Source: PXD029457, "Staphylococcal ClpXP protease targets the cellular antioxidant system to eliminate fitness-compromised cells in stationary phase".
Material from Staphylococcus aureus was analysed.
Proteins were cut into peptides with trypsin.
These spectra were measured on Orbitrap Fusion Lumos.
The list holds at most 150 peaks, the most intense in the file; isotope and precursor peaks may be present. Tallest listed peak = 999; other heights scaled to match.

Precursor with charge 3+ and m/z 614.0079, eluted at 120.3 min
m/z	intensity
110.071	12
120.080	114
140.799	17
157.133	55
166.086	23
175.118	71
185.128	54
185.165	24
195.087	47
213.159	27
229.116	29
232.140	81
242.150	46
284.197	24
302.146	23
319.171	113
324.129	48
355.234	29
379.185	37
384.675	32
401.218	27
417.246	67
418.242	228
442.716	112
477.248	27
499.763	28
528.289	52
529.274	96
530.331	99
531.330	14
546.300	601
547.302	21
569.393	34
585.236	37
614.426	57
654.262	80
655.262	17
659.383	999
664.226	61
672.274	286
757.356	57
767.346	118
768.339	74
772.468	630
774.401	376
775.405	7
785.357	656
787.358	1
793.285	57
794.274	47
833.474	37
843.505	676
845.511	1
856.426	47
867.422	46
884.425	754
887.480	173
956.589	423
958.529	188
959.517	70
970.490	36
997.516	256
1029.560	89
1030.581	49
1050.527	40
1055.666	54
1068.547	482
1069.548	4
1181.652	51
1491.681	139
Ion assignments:
| m/z | ion |
|---|---|
| 110.071 | Imm-H |
| 120.080 | Imm-F |
| 157.133 | internal-LA-CO |
| 175.118 | y1 |
| 185.128 | internal-LA |
| 185.165 | internal-LV-CO |
| 195.087 | b2 |
| 213.159 | internal-LV |
| 232.140 | y2 |
| 242.150 | internal-LQ |
| 284.197 | internal-VLA |
| 302.146 | y3-NH3 |
| 319.171 | y3 |
| 324.129 | b3 |
| 355.234 | internal-ILQ |
| 401.218 | y4-NH3 |
| 418.242 | y4 |
| 442.716 | b8++ |
| 528.289 | y5-H2O |
| 529.274 | y5-NH3 |
| 546.300 | y5 |
| 547.302 | y5 M+1 |
| 585.236 | b5 |
| 654.262 | b6-H2O |
| 655.262 | b6-H2O M+1 |
| 659.383 | y6 |
| 672.274 | b6 |
| 767.346 | b7-H2O |
| 772.468 | y7 |
| 785.357 | b7 |
| 843.505 | y8 |
| 856.426 | a8 |
| 884.425 | b8 |
| 956.589 | y9 |
| 997.516 | b9 |
| 1050.527 | b10-H2O |
| 1055.666 | y10 |
| 1068.547 | b10 |
| 1069.548 | b10 M+1 |
Best match: GHEFNSLVLAILQVSGR
Reliability: secure
Molecular formula: C82H134N24O24 | Calculated mass: 1839.0003 Da | Intensity explained: 79% | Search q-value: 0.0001 | Protein match: Alkyl hydroperoxide reductase subunit F (ahpF, P66012) | Residues: 82-98 | Species: Staphylococcus aureus